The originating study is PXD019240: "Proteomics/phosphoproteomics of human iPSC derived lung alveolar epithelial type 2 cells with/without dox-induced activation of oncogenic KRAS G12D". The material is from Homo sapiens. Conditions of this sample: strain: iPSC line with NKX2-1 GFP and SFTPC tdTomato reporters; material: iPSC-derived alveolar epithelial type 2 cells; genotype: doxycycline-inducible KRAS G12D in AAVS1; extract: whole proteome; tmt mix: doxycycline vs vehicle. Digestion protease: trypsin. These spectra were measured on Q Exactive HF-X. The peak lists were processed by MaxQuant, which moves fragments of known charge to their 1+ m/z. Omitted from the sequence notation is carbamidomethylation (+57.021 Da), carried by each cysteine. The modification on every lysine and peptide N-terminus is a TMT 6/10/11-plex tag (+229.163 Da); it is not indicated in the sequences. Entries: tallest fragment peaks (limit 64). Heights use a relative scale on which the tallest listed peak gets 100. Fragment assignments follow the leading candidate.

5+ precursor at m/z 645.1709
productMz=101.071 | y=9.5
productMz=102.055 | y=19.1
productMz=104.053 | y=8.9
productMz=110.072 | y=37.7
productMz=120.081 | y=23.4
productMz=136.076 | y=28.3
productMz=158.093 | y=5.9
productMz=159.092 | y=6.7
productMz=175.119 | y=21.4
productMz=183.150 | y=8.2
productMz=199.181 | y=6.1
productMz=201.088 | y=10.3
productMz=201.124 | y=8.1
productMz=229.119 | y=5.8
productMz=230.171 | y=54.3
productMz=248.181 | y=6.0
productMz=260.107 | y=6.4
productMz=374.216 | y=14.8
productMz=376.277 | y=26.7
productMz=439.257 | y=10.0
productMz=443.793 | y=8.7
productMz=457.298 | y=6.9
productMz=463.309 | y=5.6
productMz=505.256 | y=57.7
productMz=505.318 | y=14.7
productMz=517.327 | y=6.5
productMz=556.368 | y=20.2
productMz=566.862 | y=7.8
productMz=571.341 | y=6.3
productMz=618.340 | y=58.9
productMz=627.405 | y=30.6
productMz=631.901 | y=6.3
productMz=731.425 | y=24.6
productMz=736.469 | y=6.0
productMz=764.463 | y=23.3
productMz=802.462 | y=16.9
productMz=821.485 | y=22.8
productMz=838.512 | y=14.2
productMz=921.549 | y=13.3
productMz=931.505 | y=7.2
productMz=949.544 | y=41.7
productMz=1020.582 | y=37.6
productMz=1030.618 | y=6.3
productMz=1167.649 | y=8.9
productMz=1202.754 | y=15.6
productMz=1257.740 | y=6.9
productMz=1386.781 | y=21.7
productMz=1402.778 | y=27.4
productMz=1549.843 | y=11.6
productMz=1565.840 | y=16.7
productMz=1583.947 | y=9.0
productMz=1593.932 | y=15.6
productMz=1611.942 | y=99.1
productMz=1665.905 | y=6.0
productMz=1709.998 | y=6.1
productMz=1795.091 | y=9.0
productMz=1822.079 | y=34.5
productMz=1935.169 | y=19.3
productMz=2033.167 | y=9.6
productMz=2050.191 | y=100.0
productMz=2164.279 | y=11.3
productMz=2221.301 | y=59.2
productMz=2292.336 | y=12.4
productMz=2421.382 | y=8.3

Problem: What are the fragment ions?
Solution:
* 175.119 = y1+ +R
* 374.216 = y3+ +QA
* 505.256 = y4+ +M
* 618.340 = y5+ +I
* 731.425 = y6+ +L
* 802.462 = y7+ +A
* 931.505 = y8+ +E
* 457.298 = b2+ +NL
* 556.368 = b3+ +V
* 627.405 = b4+ +A
* 764.463 = b5+ +H
* 821.485 = b6+ +G
* 949.544 = b7+ +Q
* 1020.582 = b8+ +A
* 1167.649 = b9+ +F
* 1611.942 = b11+ +SK
* 1822.079 = b13+ +PI
* 1935.169 = b14+ +L
* 2050.191 = b15+ +D
* 158.093 = y1-NH3+
* 1593.932 = b11-H2O+
* 2033.167 = b15-NH3+
* 736.469 = a5+
* 921.549 = a7+
* 1583.947 = a11+
* 201.088 = int(AE)
* 201.124 = int(LD-CO)
* 229.119 = int(LD)
* 260.107 = int(MQ)
* 439.257 = int(PILD)
* 101.071 = imm(Q)
* 102.055 = imm(E)
* 104.053 = imm(M)
* 110.072 = imm(H)
* 120.081 = imm(F)
* 230.171 = whole tag

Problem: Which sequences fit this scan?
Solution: NLVAHGQAFSKPILDLGAEALIMQAR - very strong, 99%

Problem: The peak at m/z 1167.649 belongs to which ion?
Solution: m/z 1167.649 is due to b9+, that is, the first 9 residues (NLVAHGQAF), charge 1+.

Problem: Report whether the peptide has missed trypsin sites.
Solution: No missed cleavages.

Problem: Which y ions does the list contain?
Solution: y1, y3, y4, y5, y6, y7 and y8.

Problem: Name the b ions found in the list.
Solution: b2, b3, b4, b5, b6, b7, b8, b9, b11, b13, b14 and b15.